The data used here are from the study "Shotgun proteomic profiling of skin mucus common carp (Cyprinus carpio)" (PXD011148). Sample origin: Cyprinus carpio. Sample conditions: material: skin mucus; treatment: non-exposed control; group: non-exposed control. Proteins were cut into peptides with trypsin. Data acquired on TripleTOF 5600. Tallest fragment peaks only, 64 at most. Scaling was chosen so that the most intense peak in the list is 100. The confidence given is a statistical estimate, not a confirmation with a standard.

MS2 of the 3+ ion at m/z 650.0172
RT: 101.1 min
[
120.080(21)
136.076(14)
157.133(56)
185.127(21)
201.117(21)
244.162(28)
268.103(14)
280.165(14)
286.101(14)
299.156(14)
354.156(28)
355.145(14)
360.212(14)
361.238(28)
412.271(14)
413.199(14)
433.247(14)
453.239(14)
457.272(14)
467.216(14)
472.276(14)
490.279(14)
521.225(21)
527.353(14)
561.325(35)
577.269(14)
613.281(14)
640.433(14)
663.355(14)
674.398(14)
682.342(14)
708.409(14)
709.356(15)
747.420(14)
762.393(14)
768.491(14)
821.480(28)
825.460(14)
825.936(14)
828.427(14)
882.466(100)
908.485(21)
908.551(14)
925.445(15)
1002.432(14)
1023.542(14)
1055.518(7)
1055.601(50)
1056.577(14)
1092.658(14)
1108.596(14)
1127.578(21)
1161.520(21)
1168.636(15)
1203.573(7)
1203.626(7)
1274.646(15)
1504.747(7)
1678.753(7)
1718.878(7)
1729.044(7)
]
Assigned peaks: 882.466: y15++, 157.133: a2, 561.325: y5, 361.238: y3, 821.480: y7, 120.080: Imm-F, 185.127: b2, 1127.578: b10, 1274.646: b11, 825.936: y14++, 472.276: y4-H2O, 490.279: y4, 674.398: y6, 762.393: b7-H2O, 1504.747: y13-NH3
Assignment: AILEDTHIFSFIAETLK [very likely]
PTMs: none | Chemical formula: C91H142N20O27 | Error: -2.9 ppm | Share of listed intensity explained: 37% | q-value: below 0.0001 | Residues the ladder does not order: A1-I2, E4-S10, T15-K17